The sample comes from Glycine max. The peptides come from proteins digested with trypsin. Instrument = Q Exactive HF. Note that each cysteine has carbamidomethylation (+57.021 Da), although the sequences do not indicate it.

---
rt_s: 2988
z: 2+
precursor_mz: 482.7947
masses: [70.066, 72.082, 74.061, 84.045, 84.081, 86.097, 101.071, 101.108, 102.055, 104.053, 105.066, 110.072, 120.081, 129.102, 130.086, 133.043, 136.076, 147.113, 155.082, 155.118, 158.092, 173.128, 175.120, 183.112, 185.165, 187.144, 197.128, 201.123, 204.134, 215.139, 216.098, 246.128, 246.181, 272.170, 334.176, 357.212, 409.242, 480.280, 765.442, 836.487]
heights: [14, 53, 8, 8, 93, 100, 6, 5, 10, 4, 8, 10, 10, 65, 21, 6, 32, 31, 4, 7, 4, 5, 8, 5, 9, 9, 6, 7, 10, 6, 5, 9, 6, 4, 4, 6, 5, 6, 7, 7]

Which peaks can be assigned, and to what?
147.113,y1 +K
246.181,y2 +V
409.242,y3 +Y
480.280,y4 +A
765.442,y7 +SVV
836.487,y8 +A
129.102,y1-18
130.086,y1-17
183.112,b2-17
101.108,a1
334.176,int(VAY)
357.212,int(ASVV)
72.082,Imm-V
84.081,Imm-K-17
136.076,Imm-Y

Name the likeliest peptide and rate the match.
KASVVAYVK (confidence 0.99)